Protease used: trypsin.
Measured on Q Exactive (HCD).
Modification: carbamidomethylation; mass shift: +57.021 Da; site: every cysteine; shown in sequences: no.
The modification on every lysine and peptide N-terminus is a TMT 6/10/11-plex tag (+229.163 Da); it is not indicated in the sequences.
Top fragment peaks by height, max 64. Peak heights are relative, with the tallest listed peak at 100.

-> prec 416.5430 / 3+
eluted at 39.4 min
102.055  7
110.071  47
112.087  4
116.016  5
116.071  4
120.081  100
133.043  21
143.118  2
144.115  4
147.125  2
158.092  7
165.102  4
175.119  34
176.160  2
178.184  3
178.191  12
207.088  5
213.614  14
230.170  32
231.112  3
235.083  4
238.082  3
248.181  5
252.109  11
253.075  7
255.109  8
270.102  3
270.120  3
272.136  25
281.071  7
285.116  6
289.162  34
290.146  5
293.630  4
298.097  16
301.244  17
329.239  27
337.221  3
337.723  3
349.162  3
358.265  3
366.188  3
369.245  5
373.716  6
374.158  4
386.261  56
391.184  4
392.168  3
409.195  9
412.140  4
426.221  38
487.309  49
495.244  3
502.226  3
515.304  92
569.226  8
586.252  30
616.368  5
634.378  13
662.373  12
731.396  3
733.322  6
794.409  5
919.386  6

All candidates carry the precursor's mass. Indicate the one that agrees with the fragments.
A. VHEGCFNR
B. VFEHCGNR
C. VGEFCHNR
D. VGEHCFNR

VGEFCHNR (C).

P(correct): 99%
Peak identities:
m/z 102.055: imm E
m/z 110.071: imm H
m/z 112.087: imm R-NH3
m/z 120.081: imm F
m/z 133.043: imm C(cam)
m/z 158.092: y1-NH3
m/z 175.119: y1
m/z 213.614: y3++
m/z 230.170: whole tag
m/z 252.109: int. HN
m/z 270.102: int. CH-CO
m/z 272.136: y2-NH3
m/z 285.116: y4-NH3++
m/z 289.162: y2
m/z 293.630: y4++
m/z 298.097: int. CH
m/z 301.244: a1
m/z 329.239: b1
m/z 358.265: a2
m/z 386.261: b2
m/z 409.195: y3-NH3
m/z 412.140: int. CHN
m/z 426.221: y3
m/z 487.309: a3
m/z 515.304: b3
m/z 569.226: y4-NH3
m/z 586.252: y4
m/z 634.378: a4
m/z 662.373: b4
m/z 733.322: y5
m/z 919.386: y7